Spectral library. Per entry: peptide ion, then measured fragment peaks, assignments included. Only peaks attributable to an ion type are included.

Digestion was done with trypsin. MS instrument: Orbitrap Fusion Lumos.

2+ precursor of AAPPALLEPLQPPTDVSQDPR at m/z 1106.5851
272.171 : 100 = y2
1111.534 : 41 = y10
1449.734 : 34 = y13
621.361 : 31 = int. PPALLE
379.233 : 20 = int. PPAL
492.317 : 18 = int. PPALL
266.149 : 15 = int. APP
701.357 : 12 = y6
763.432 : 10 = b8
634.390 : 7 = b7
175.118 : 7 = y1
521.310 : 6 = b6
1691.852 : 5 = y15
339.202 : 4 = int. PLQ
735.439 : 4 = a8
524.307 : 4 = int. PALLE
169.097 : 3 = int. AP
337.187 : 3 = b4
1239.587 : 3 = y11
1035.538 : 2 = y19 2+
255.144 : 2 = y2-NH3
195.112 : 2 = int. PP
212.139 : 2 = a3
1094.520 : 2 = y10-NH3
1578.776 : 2 = y14
211.144 : 2 = int. PL
606.395 : 2 = a7
395.263 : 2 = int. PALL
408.225 : 2 = b5
254.160 : 1 = y2-H2O
411.185 : 1 = int. PPTD
1014.479 : 1 = y9
1561.766 : 1 = y14-NH3
1101.637 : 1 = b11
240.134 : 1 = b3
Assignment confidence: very strong, 99%

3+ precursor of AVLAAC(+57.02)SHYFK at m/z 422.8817
143.118 : 100 = a2
912.398 : 49 = y7
147.113 : 33 = y1
157.133 : 31 = int. LA-CO
983.441 : 28 = y8
171.112 : 24 = b2
841.367 : 23 = y6
185.128 : 20 = int. LA
681.337 : 19 = y5
129.102 : 17 = y1-H2O
130.086 : 15 = y1-NH3
115.086 : 13 = int. AA-CO
388.161 : 13 = int. SHY
421.185 : 13 = y6 2+
110.071 : 12 = H immonium
136.075 : 11 = Y immonium
294.181 : 10 = y2
456.166 : 9 = int. AC(+57.02)SH
385.126 : 8 = int. C(+57.02)SH
548.190 : 8 = int. C(+57.02)SHY
133.043 : 8 = C(cam) immonium
120.080 : 7 = F immonium
457.250 : 7 = y3
594.302 : 6 = y4
301.129 : 6 = int. HY
143.082 : 5 = int. AA
225.098 : 5 = int. SH
Assignment confidence: very strong, 99%

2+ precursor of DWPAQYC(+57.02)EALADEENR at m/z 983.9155
1369.566 : 100 = y11
1206.503 : 79 = y10
297.155 : 76 = int. PAQ
733.311 : 53 = y6
917.431 : 52 = y8
547.246 : 49 = y4
1046.472 : 42 = y9
846.394 : 40 = y7
274.118 : 33 = a2
302.113 : 30 = b2
662.275 : 24 = y5
169.097 : 23 = int. PA
1568.664 : 23 = y13
1497.619 : 23 = y12
1665.719 : 20 = y14
289.161 : 19 = y2
141.102 : 16 = int. PA-CO
460.219 : 12 = int. PAQY
740.309 : 11 = y12-H2O 2+
418.204 : 11 = y3
101.071 : 11 = Q immonium
833.353 : 10 = y14 2+
284.102 : 10 = b2-H2O
175.118 : 8 = y1
1028.462 : 7 = y9-H2O
361.115 : 7 = int. C(+57.02)EA
399.166 : 7 = b3
529.235 : 6 = y4-H2O
1351.553 : 6 = y11-H2O
1189.468 : 5 = y10-NH3
272.135 : 5 = y2-NH3
200.103 : 5 = int. AQ
290.081 : 5 = int. C(+57.02)E
620.249 : 5 = int. PAQYC(+57.02)
133.042 : 4 = C(cam) immonium
524.180 : 4 = int. YC(+57.02)EA
159.091 : 4 = W immonium
324.101 : 3 = int. YC(+57.02)
1188.494 : 3 = y10-H2O
645.249 : 3 = y5-NH3
598.256 : 3 = b5
570.269 : 3 = a5
Assignment confidence: very strong, 99%